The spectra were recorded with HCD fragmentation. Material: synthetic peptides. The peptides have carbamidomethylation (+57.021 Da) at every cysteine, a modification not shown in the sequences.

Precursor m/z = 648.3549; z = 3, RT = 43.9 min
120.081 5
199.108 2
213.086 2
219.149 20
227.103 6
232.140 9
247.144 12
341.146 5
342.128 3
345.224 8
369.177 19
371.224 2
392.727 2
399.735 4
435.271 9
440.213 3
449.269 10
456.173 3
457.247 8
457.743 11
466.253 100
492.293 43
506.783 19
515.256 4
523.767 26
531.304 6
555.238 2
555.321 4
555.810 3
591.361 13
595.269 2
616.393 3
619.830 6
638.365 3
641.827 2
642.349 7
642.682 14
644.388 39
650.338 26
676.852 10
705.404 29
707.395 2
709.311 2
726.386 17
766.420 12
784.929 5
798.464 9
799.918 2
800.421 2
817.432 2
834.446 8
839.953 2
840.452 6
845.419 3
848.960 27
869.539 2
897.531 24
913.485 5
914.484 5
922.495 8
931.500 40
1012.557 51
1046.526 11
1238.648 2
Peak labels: 232.140: y2; 345.224: y3; 492.293: y4; 591.361: y5; 705.404: y6; 834.446: y7; 931.500: y8; 466.253: y8^2+; 1046.526: y9; 523.767: y9^2+; 650.338: y12^2+; 784.929: y14^2+; 848.960: y15^2+; 922.495: y16^2+; 247.144: b2; 531.304: b4; 644.388: b5; 371.224: b6^2+; 798.464: b7; 399.735: b7^2+; 897.531: b8; 449.269: b8^2+; 1012.557: b9; 506.783: b9^2+; 1238.648: b11; 619.830: b11^2+; 676.852: b12^2+; 726.386: b13^2+; 799.918: b14^2+; 913.485: y8-H2O; 457.247: y8-H2O^2+; 457.743: y8-NH3^2+; 515.256: y9-NH3^2+; 641.827: y12-NH3^2+; 839.953: y15-H2O^2+; 840.452: y15-NH3^2+; 219.149: a2; 616.393: a5; 869.539: a8; 642.349: precursor-H2O^3+; 642.682: precursor-NH3^3+; 199.108: int PE-CO; 213.086: int DP; 227.103: int PE; 341.146: int PEN; 342.128: int DPE; 369.177: int PGVD; 440.213: int PENV; 456.173: int DPEN; 595.269: int PGVDPE; 120.081: imm(F); 800.421: b14^2+ M+1; 914.484: y8-H2O M+1
Ranking:
* VFQRIPGVDPENVFIGR (confidence 0.99)
Modifications: none | Monoisotopic mass: 1942.0425 Da | Precursor mass error: +0.2 ppm | Explained intensity: 94% | Bonds covered: 15 of 16 | Residues the ladder does not order: G16-R17